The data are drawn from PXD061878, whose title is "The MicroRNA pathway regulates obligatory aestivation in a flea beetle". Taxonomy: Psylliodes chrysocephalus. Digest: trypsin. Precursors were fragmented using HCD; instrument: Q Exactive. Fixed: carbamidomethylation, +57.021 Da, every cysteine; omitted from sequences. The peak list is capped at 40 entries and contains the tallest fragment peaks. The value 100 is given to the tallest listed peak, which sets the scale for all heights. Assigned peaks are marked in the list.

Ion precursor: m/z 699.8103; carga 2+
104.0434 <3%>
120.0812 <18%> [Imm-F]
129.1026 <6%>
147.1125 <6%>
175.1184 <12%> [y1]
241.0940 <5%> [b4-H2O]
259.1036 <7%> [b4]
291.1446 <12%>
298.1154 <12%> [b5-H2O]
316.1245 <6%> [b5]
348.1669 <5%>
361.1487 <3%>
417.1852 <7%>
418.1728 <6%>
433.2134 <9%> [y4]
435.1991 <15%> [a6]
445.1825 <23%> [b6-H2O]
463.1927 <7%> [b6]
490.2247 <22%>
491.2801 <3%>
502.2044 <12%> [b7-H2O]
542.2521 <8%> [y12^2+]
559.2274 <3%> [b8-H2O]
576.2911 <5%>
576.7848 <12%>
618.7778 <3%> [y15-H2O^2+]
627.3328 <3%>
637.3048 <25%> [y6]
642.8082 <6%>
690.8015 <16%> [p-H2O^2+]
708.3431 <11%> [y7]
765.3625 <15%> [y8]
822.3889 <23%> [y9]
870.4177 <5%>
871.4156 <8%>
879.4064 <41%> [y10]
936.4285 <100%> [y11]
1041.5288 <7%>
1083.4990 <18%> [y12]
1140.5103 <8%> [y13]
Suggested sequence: GSGGGFGGGGAFGGSNR [0.99]
Modifications: none
Bond coverage: 10 of 16
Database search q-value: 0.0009